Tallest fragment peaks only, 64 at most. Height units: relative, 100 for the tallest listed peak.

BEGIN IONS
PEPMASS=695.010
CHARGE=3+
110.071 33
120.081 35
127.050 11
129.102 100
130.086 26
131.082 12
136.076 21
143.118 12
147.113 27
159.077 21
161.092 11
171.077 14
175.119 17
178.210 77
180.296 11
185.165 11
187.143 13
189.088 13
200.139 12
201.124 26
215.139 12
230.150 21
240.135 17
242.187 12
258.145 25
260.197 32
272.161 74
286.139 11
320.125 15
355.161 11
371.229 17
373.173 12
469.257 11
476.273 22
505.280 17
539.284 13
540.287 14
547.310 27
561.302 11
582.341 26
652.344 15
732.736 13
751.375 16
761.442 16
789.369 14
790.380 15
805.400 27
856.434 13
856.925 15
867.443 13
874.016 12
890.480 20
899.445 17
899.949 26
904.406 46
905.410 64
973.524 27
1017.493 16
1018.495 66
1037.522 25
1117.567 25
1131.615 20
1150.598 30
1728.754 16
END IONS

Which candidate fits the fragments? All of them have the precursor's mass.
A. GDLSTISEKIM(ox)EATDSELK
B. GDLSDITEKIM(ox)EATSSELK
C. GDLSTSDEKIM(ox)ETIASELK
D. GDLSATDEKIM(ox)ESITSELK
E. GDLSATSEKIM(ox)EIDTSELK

The answer is GDLSTSDEKIM(ox)ETIASELK, option C. Count the b and y ions that match: 7 for A, 6 for B, 12 for C, 6 for D and 7 for E.

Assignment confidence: near certain
Fragment ions: {"y1-H2O": 129.102, "int. IAS": 272.161, "y2": 260.197, "y10": 1150.598, "y5": 547.310, "y1": 147.113, "y9-CH4SO": 973.524, "y14(2+)": 805.400, "y16(2+) iso1": 899.949, "y1-NH3": 130.086, "y9": 1037.522, "a3": 258.145, "y4": 476.273, "y8": 890.480, "y16(2+)": 899.445, "y3-H2O": 371.229, "y7": 761.442, "y16-CH4SO(2+)": 867.443, "b4": 373.173, "y2-H2O": 242.187, "b4-H2O": 355.161, "b3": 286.139}